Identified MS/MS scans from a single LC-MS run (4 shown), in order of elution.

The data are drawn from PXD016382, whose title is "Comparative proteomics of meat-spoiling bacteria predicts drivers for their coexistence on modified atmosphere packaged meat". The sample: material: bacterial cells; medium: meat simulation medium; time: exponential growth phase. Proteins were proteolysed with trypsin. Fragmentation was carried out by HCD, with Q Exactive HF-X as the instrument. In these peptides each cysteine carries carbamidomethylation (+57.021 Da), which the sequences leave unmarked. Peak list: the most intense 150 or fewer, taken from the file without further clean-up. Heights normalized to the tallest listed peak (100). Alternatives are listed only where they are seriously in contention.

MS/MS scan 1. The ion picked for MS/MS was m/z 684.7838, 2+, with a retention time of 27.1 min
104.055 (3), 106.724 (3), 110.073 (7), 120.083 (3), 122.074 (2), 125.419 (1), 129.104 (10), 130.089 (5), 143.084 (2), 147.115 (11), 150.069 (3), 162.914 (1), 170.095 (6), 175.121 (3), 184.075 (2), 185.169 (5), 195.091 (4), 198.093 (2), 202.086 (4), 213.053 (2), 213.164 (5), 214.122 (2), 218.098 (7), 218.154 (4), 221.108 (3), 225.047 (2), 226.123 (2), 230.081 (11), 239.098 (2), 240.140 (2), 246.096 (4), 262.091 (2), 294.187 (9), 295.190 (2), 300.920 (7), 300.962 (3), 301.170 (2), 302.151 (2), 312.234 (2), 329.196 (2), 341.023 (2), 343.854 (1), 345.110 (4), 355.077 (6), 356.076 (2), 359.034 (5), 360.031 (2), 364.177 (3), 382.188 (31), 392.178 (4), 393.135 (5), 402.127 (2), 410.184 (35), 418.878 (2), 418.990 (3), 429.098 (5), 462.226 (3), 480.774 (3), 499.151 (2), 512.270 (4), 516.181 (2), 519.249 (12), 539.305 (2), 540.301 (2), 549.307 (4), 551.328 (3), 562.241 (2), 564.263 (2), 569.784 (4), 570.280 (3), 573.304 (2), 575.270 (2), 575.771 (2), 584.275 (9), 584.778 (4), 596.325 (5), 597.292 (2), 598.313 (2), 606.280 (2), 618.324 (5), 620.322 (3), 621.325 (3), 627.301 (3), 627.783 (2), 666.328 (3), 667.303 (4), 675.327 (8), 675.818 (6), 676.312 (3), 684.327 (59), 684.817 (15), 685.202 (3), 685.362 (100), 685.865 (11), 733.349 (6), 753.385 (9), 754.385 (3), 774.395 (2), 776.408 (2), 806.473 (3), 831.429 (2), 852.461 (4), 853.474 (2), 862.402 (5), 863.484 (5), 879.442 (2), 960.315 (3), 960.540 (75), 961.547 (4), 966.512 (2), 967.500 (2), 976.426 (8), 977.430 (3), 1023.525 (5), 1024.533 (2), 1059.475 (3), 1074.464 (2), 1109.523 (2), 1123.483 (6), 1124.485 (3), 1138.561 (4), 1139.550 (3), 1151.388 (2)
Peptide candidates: {"NMM(+15.99)NEDVGDEAK": "90%"}
Modifications: oxidation on M3
Calculated monoisotopic mass: 1367.5333 Da
Mass error: +14.4 ppm
Marked peaks: immonium M (104.055) | y1-H2O (129.104) | y1-NH3 (130.089) | y1 (147.115) | a2 (218.098) | y2 (218.154) | b2 (246.096) | b3 (393.135) | y4 (462.226) | y5 (519.249) | y10(2+) (562.241) | y6 (618.324) | y7 (733.349) | y8 (862.402) | y9 (976.426) | y9+i (977.430) | y10-CH4SO (1059.475) | y10 (1123.483) | y10+i (1124.485)

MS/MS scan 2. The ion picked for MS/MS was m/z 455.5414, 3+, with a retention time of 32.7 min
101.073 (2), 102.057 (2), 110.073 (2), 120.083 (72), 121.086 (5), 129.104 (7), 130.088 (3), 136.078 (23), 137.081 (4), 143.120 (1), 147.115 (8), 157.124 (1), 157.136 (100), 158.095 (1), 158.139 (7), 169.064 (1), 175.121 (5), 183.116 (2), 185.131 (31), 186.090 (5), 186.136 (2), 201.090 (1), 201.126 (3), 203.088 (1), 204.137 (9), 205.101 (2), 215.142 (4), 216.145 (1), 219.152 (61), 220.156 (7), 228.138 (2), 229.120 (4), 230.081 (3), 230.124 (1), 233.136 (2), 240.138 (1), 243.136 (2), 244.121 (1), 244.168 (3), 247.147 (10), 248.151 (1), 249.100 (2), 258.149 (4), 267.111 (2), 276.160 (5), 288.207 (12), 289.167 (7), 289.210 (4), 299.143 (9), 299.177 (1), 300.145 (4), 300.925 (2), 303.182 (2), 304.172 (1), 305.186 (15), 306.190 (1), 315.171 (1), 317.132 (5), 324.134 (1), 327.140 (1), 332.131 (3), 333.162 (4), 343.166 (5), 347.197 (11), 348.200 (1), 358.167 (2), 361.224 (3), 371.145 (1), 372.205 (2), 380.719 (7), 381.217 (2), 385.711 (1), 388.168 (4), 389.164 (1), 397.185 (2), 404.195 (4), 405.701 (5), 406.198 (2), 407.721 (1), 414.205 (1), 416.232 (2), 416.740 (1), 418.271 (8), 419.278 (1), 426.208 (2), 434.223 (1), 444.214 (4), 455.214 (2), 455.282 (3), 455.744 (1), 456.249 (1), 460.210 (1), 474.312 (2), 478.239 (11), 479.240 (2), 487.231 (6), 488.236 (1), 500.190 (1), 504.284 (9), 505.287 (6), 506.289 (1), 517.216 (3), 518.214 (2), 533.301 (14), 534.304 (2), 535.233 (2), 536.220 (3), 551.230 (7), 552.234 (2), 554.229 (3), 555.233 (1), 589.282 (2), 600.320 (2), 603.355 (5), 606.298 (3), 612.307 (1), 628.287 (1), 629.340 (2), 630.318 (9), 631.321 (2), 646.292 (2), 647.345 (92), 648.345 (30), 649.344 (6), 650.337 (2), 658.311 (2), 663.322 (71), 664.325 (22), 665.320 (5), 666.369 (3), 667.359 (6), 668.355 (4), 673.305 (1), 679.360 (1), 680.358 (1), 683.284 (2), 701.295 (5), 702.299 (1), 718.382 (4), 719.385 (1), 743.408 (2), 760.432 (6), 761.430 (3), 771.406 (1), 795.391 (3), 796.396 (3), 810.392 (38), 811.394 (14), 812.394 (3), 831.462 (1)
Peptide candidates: {"EHGTEFLM(+15.99)DNR": "90%"}
Modifications: oxidation on M8
Calculated monoisotopic mass: 1363.5827 Da
Mass error: +14.4 ppm
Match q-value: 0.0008
Marked peaks: a1 (102.057) | immonium H (110.073) | immonium F (120.083) | immonium F+i (121.086) | y1-NH3 (158.095) | y1 (175.121) | b2-H2O (249.100) | b2 (267.111) | y2 (289.167) | b3 (324.134) | y3 (404.195) | y6(2+) (406.198) | y4-CH4SO (487.231) | y4-CH4SO+i (488.236) | b5-H2O (536.220) | y4 (551.230) | y4+i (552.234) | b5 (554.229) | b5+i (555.233) | y5-CH4SO (600.320) | a6 (673.305) | b6-H2O (683.284) | b6 (701.295) | b6+i (702.299)
Probable co-eluting peptide: VFGQMAEK [z=2] - y1 (147.115) | b2 (247.147) | y2 (276.160) | b3 (304.172) | y3 (347.197) | y4 (478.239) | y5 (606.298) | y6 (663.322) | y7 (810.392)

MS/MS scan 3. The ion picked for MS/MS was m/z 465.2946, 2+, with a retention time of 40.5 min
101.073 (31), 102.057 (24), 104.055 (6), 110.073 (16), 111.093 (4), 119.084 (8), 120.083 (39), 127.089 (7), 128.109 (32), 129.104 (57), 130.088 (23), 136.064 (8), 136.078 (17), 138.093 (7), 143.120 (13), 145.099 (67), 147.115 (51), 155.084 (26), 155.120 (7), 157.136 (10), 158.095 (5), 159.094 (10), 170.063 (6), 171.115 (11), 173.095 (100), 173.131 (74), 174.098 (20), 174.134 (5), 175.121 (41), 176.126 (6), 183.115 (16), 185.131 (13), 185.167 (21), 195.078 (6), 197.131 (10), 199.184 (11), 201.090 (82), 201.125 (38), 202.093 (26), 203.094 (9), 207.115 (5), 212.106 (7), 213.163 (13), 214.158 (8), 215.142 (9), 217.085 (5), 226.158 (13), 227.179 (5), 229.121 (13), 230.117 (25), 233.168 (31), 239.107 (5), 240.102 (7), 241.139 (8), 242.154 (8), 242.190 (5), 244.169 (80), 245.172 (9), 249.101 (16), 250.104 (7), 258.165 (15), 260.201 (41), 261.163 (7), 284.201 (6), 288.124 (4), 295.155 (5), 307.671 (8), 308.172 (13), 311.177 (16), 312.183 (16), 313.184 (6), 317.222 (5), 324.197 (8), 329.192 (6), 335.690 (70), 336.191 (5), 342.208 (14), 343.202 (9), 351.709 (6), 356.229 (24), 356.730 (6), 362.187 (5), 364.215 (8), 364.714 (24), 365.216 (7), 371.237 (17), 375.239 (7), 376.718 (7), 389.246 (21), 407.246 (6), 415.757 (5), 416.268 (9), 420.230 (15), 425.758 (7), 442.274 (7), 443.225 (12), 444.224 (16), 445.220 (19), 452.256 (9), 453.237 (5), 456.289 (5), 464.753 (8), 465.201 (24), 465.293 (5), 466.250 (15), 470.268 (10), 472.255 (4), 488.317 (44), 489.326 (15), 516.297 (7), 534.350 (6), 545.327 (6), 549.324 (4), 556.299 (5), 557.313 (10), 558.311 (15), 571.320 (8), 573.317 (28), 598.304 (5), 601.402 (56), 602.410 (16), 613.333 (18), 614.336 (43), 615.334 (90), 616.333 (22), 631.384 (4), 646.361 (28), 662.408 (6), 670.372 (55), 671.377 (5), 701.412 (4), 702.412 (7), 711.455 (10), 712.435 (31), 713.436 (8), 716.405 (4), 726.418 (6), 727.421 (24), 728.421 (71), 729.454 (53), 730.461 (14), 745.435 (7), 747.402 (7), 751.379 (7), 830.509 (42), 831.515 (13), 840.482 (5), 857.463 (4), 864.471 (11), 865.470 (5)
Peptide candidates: {"VTQIVELK": "99%"}
Modifications: none
Calculated monoisotopic mass: 928.5593 Da
Mass error: +16.5 ppm
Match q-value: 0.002
Marked peaks: immonium Q (101.073) | immonium E (102.057) | y1-H2O (129.104) | y1-NH3 (130.088) | y1 (147.115) | a2 (173.131) | a2+i (174.134) | b2-H2O (183.115) | b2 (201.125) | y2-H2O (242.190) | y2 (260.201) | b3-H2O (311.177) | internal IVE-H2O (324.197) | b3 (329.192) | internal IVE (342.208) | internal TQI (343.202) | y6-H2O(2+) (356.229) | y6-H2O(2+)+i (356.730) | y3-H2O (371.237) | y3 (389.246) | y7-NH3(2+) (407.246) | y7(2+) (415.757) | b4 (442.274) | prec-H2O(2+) (456.289) | prec(2+) (465.293) | internal QIVE (470.268) | y4 (488.317) | y5 (601.402) | y5+i (602.410) | y6-H2O (711.455) | y6-NH3 (712.435) | y6-NH3+i (713.436) | y6 (729.454) | y6+i (730.461) | y7 (830.509) | y7+i (831.515)

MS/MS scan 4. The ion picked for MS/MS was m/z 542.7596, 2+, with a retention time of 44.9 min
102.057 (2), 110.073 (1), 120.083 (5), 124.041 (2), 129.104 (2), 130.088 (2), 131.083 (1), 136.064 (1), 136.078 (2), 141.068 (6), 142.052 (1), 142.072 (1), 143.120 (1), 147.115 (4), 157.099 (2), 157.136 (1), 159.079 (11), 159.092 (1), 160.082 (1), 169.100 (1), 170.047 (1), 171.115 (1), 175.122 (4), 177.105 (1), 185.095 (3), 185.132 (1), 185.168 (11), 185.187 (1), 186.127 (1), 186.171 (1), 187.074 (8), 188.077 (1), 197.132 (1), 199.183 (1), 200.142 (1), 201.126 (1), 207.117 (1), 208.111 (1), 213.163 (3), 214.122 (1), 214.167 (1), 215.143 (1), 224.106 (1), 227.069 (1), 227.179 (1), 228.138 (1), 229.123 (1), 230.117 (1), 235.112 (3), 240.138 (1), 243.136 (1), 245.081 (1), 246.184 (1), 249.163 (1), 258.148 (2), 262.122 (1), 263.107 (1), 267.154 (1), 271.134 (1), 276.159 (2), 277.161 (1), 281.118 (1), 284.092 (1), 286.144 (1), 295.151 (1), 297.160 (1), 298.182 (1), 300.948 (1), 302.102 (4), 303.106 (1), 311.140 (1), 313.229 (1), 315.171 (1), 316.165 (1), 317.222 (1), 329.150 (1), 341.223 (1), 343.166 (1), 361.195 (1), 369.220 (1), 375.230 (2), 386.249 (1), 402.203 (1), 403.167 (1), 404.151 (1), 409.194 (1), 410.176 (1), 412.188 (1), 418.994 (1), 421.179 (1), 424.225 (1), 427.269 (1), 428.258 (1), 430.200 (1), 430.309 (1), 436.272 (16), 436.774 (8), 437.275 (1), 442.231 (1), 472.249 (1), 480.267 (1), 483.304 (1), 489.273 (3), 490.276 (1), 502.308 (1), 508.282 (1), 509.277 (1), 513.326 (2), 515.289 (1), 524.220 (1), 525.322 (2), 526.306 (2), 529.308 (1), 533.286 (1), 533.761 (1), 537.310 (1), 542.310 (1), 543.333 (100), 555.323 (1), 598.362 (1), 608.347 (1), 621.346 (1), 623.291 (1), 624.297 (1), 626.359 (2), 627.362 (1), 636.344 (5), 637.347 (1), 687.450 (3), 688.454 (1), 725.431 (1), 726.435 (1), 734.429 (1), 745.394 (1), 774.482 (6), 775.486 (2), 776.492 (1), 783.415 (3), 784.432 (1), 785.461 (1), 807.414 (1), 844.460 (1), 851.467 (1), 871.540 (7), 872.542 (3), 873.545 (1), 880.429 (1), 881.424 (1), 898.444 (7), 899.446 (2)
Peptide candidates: {"GEDFFNVEK": "99%"}
Modifications: none
Calculated monoisotopic mass: 1083.4873 Da
Mass error: +16.0 ppm
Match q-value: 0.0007
Marked peaks: immonium E (102.057) | immonium F (120.083) | y1-H2O (129.104) | y1-NH3 (130.088) | y1 (147.115) | a2 (159.079) | a2+i (160.082) | b2 (187.074) | b2+i (188.077) | y2-H2O (258.148) | y2 (276.159) | y2+i (277.161) | b3-H2O (284.092) | b3 (302.102) | b3+i (303.106) | internal NVE (343.166) | internal FNV (361.195) | y3 (375.230) | internal FFN (409.194) | internal DFF (410.176) | y4-NH3 (472.249) | y4 (489.273) | y4+i (490.276) | internal DFFN (524.220) | y5 (636.344) | y5+i (637.347) | y6 (783.415) | y7-H2O (880.429) | y7-NH3 (881.424) | y7 (898.444) | y7+i (899.446)